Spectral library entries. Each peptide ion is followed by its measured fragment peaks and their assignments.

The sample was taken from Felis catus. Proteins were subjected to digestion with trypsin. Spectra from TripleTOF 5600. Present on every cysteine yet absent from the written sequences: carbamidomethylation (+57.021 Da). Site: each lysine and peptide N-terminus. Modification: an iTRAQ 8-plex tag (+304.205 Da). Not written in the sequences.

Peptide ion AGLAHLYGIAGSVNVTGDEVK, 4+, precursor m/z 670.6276
1087.618 <100> = b8
451.316 <94> = y1
754.452 <85> = b5
617.388 <66> = b4
1397.787 <59> = b12-18
1200.707 <50> = b9
550.383 <42> = y2
867.541 <38> = b6
110.072 <36> = immonium H
851.470 <30> = y5
1271.737 <30> = b10
1172.712 <29> = a9
1628.914 <24> = b14
546.349 <22> = b3
201.184 <21>
1030.590 <20>
1328.762 <19> = b11
952.530 <19> = y6
617.410 <18>
205.191 <17>
1415.794 <16> = b12
754.424 <15>
1496.836 <15> = b13-18
203.185 <14>
219.195 <14>
305.210 <14> = tag ion
867.524 <13>
952.498 <13>
376.244 <13> = b1
274.104 <12> = internal TGD
726.453 <12> = a5
679.443 <11>
221.196 <11>
136.077 <11> = immonium Y
214.119 <10> = internal VN
679.419 <10> = y3
865.529 <10>
851.498 <9>
223.204 <9>
794.459 <8> = y4
147.111 <8>
143.102 <8>
245.079 <8> = internal DE
403.149 <8>
1030.605 <8> = b7
201.125 <7>
186.125 <7> = internal VN-28
726.446 <7>
452.303 <7>
851.430 <7>
159.108 <7>
515.819 <7>
867.555 <7>
302.101 <7>
149.117 <6>
661.411 <6> = y3-18
546.370 <6>
726.475 <6>
159.078 <6> = internal TG
141.092 <6>
145.110 <6>
159.092 <6>
145.100 <5>
1387.807 <5> = a12
139.085 <5>
1087.609 <5>
183.117 <5>
1271.792 <5>
355.163 <5>
1727.965 <5> = b15
420.276 <5>
794.426 <5>
173.130 <5>
251.151 <5> = internal HL
815.487 <5>
952.566 <5>
434.250 <5>
157.098 <4>
518.359 <4> = a3
748.951 <4>
952.481 <4>
491.290 <4>
175.119 <4>
450.324 <4>
143.115 <4>
1002.604 <4> = a7
129.104 <4>
1030.568 <4>
1200.677 <4>
173.056 <4> = internal GD
298.141 <4>
433.254 <4>
297.154 <4>
589.391 <4>
198.088 <4>
227.104 <4>
385.131 <4>
700.374 <4>
323.221 <4>
141.102 <4>
Posterior probability: 99%

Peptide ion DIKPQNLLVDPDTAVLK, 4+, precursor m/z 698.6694
451.315 <100> = y1
564.396 <94> = y2
420.236 <58> = b1
1745.038 <51> = b10
201.184 <49>
965.618 <39> = b3
1417.861 <33> = b7
219.195 <31>
296.126 <31>
1304.769 <28> = b6
143.107 <25>
213.089 <23>
203.184 <22>
145.107 <21>
965.614 <20>
221.194 <19>
663.454 <17>
223.206 <16>
205.192 <15>
136.077 <14>
765.968 <14> = b8^2+
1630.015 <14> = b9
872.999 <14>
314.139 <13>
305.215 <13>
411.150 <12>
185.093 <11>
340.166 <11>
453.248 <10> = internal PQNL
766.484 <10>
147.110 <10>
110.075 <10>
652.905 <10> = b6^2+
1417.903 <10>
533.333 <10> = b2
452.334 <9>
533.311 <9>
141.094 <9>
139.088 <9>
226.121 <9>
1531.902 <9>
461.304 <8>
129.104 <8>
1417.871 <8>
175.121 <8>
1389.873 <8> = a7
149.118 <8>
163.112 <7>
661.409 <7>
695.418 <7>
1502.950 <7>
340.178 <7>
734.513 <7> = y4
780.421 <6>
418.294 <6>
323.221 <6>
663.483 <6> = y3
328.117 <6>
185.165 <6>
385.171 <6> = internal PDTA
747.445 <6>
864.461 <6>
270.114 <6>
1440.871 <5>
566.325 <5> = internal PQNLL
171.119 <5>
1276.783 <5> = a6
595.874 <5> = b5^2+
745.422 <5>
873.050 <5>
161.111 <5>
734.485 <5>
550.350 <4>
661.443 <4>
1326.821 <4>
440.280 <4>
965.569 <4>
1047.630 <4> = y7
652.865 <4>
538.344 <4>
2246.335 <4>
505.331 <4> = a2
176.118 <4>
233.136 <4>
367.166 <4>
162.097 <4>
295.145 <4>
231.128 <4>
979.553 <4>
376.248 <4>
173.094 <4>
429.167 <4>
482.809 <4>
815.481 <4>
886.525 <4>
743.397 <4>
215.124 <4>
483.826 <4>
388.287 <4>
644.379 <4> = b6-17^2+
Posterior probability: 99%

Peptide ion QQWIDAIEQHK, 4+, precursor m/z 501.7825
159.093 <100> = immonium W
201.183 <68>
110.074 <58> = immonium H
145.106 <55>
305.208 <54>
305.215 <51>
433.276 <49> = b1
451.323 <45> = y1
418.295 <40>
451.305 <40>
433.258 <36>
143.110 <35>
219.194 <35>
203.184 <32>
300.164 <29>
130.068 <26>
205.193 <26>
561.328 <26> = b2
133.089 <23>
323.227 <22>
404.279 <21>
147.111 <18>
136.079 <18>
141.098 <18>
103.042 <18>
139.088 <16>
452.315 <16>
588.368 <16> = y2
175.122 <16>
229.118 <15>
149.118 <15>
223.203 <15>
161.111 <14>
562.360 <14>
629.350 <14> = y8^2+
157.099 <14>
1144.621 <14> = y7
855.475 <13>
608.323 <13>
259.093 <12>
576.387 <12>
392.243 <12>
404.295 <12>
751.473 <12>
221.199 <12>
576.354 <12>
188.155 <11>
221.109 <11>
187.087 <11>
258.092 <11>
450.318 <11>
144.103 <11>
129.102 <11>
272.176 <11>
957.586 <11>
845.478 <11> = y4
958.548 <11> = y5
555.359 <10>
163.113 <10>
223.215 <10>
249.097 <10>
580.376 <10>
675.446 <10>
442.262 <10>
450.289 <10>
532.342 <10>
558.348 <10>
475.305 <9>
840.403 <9>
350.209 <9> = y3-17^2+
443.281 <9>
794.447 <9>
487.311 <9>
879.459 <9>
505.335 <8>
747.428 <8>
536.317 <8>
561.307 <8>
564.404 <8>
712.391 <8>
607.837 <8>
388.281 <8>
418.268 <8>
506.316 <8>
531.391 <8>
361.169 <8>
1127.632 <8>
160.093 <8>
494.248 <8>
685.351 <8>
440.281 <7>
541.287 <7>
827.480 <7> = y4-18
413.215 <7>
574.369 <7>
690.391 <7>
1029.606 <7> = y6
371.203 <7>
374.237 <7>
405.267 <7>
Posterior probability: 99%

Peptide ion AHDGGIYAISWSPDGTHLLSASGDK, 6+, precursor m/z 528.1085
827.464 <100> = a6
159.093 <96> = immonium W
742.380 <95> = b5
451.317 <92> = y1
110.074 <68> = immonium H
136.077 <66> = immonium Y
201.186 <65>
130.067 <63>
855.466 <56>
376.249 <54> = b1
1018.523 <47> = b7
219.197 <43>
305.209 <34>
145.107 <32>
855.461 <31> = b6
203.185 <30>
1089.564 <29> = b8
205.193 <29>
742.367 <27>
143.109 <26>
343.183 <25> = b4^2+
132.083 <22>
323.221 <22>
141.095 <21>
742.394 <21>
468.268 <20>
628.337 <20> = b3
153.109 <18>
440.274 <18>
508.222 <17>
147.110 <17>
434.259 <17>
742.349 <17>
274.124 <17>
221.194 <16>
246.123 <16>
513.302 <15>
495.763 <15>
582.360 <14>
223.204 <14>
418.294 <14>
480.223 <13>
163.111 <12>
157.097 <12>
187.088 <12>
139.089 <12>
257.097 <11>
315.163 <11>
461.299 <11>
131.085 <11>
175.119 <11>
304.229 <11>
623.350 <11>
223.156 <10>
621.383 <10>
362.233 <10>
251.152 <10>
145.064 <10>
868.477 <10> = y6
593.296 <10>
149.120 <10>
321.215 <10>
856.434 <9>
420.246 <9>
235.113 <9>
508.208 <9>
513.310 <9> = b2
581.357 <9>
566.352 <9> = y2
159.110 <9>
468.288 <9>
201.123 <9>
485.319 <9> = a2
623.370 <9> = y3
577.234 <9>
162.096 <8>
1018.492 <8>
991.546 <8>
1089.536 <8>
215.124 <8>
595.271 <8>
211.102 <8>
213.091 <8>
259.096 <8>
603.295 <8>
690.325 <8>
828.436 <8>
853.442 <8>
1019.540 <8>
1271.660 <7> = b10-18
685.354 <7> = b4
706.386 <7>
230.077 <7> = internal DGG
708.350 <7>
185.095 <7>
393.161 <7>
533.327 <7>
622.307 <7>
821.445 <7>
167.082 <7>
Posterior probability: 99%

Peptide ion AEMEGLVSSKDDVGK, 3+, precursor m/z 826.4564
201.185 <100>
935.483 <81> = b6
203.185 <79>
505.289 <78> = b2
219.197 <63>
376.250 <55> = b1
205.193 <54>
143.107 <49>
822.382 <43> = b5
221.196 <41>
508.334 <40> = y2
822.413 <39>
607.401 <39> = y3
305.211 <38> = tag ion
223.202 <32>
765.373 <31> = b4
1087.071 <31>
2174.168 <30>
2174.096 <27>
149.119 <26>
636.335 <25> = b3
147.112 <25>
907.498 <22>
837.462 <21> = y5
157.101 <21>
139.091 <21>
722.420 <21> = y8^2+
145.101 <20>
1034.568 <20>
935.434 <19>
1034.521 <19>
822.349 <19>
1034.546 <18> = b7
451.307 <18>
163.115 <17>
161.114 <16>
1129.076 <16>
145.113 <15>
477.296 <15> = a2
722.382 <15>
636.311 <15>
837.426 <13>
376.226 <13>
376.270 <13>
917.454 <13> = b6-18
1051.588 <13>
722.463 <13>
141.093 <12>
935.964 <12>
1121.588 <12> = b8
2311.267 <12>
141.103 <11>
937.509 <11>
323.226 <11>
1103.589 <11> = b8-18
1755.948 <10> = b11
304.239 <10>
451.334 <10>
766.353 <10>
1443.843 <10> = y8
1078.567 <10>
508.321 <10>
506.281 <9>
1138.602 <9>
1190.619 <9> = b9-18
1242.711 <9>
737.360 <9>
188.112 <9>
608.349 <9> = a3
985.494 <9>
2317.201 <9>
159.105 <9>
1167.150 <8>
1444.817 <8>
348.253 <8> = a1
608.426 <8>
820.435 <8> = y5-17
1017.552 <8>
839.473 <7>
857.007 <7> = y11^2+
936.013 <7>
668.320 <7>
1168.122 <7>
765.409 <7>
369.169 <7>
934.506 <7>
318.112 <7> = internal MEG
375.242 <7>
824.421 <7>
1052.551 <7>
1225.699 <7>
1324.672 <7>
110.076 <7>
1713.982 <6>
889.483 <6>
631.277 <6>
1495.736 <6>
1087.628 <6>
283.193 <6>
468.242 <6>
Posterior probability: 99%

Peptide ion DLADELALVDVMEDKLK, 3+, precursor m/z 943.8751
420.237 <100> = b1
1032.548 <85> = b7
2829.645 <80>
848.445 <76>
451.319 <69> = y1
201.183 <68>
719.378 <64> = b4
848.415 <57>
136.076 <52>
533.327 <52> = b2
1032.576 <48>
961.501 <47>
420.250 <44>
203.186 <44>
719.399 <43>
219.194 <41>
205.193 <37>
1359.745 <36> = b10
961.525 <36>
305.208 <34>
692.477 <29>
604.357 <26> = b3
1359.693 <25>
564.395 <24> = y2
996.706 <24> = y3
1145.637 <24> = b8
1371.827 <23> = y6
848.391 <23>
961.518 <22> = b6
223.201 <22>
110.073 <21>
141.094 <19>
604.378 <19>
1145.597 <19>
147.112 <19>
1032.559 <19>
283.146 <19>
961.562 <18>
221.195 <17>
143.110 <16>
718.408 <16>
996.690 <16>
328.182 <16>
2829.760 <16>
1263.724 <16>
229.124 <15>
388.284 <14>
564.414 <14>
149.119 <14>
1244.662 <14>
175.117 <14>
604.332 <14>
966.500 <14>
573.321 <13>
314.171 <13> = internal ELA
1166.659 <13>
1263.204 <13>
145.099 <13>
1126.592 <13>
1020.587 <12>
1111.706 <12>
185.129 <12>
848.438 <12> = b5
505.342 <11>
300.162 <11>
621.374 <11>
159.094 <11>
1014.553 <11> = b7-18
623.348 <11>
1471.867 <11>
139.087 <11>
1263.251 <11>
2811.547 <11>
298.134 <11>
613.311 <10>
215.145 <10>
807.543 <10>
820.408 <10>
933.500 <10>
933.542 <10>
1305.201 <10>
201.127 <10>
1308.648 <10>
544.210 <10>
550.264 <10>
399.225 <10> = internal ALVD
311.153 <10>
443.106 <10>
451.293 <10>
500.237 <10>
501.233 <10>
686.403 <10> = y6^2+
715.335 <10>
719.344 <10>
820.463 <10>
1263.677 <10>
712.345 <9>
935.548 <9>
453.225 <9>
512.306 <9>
Posterior probability: 99%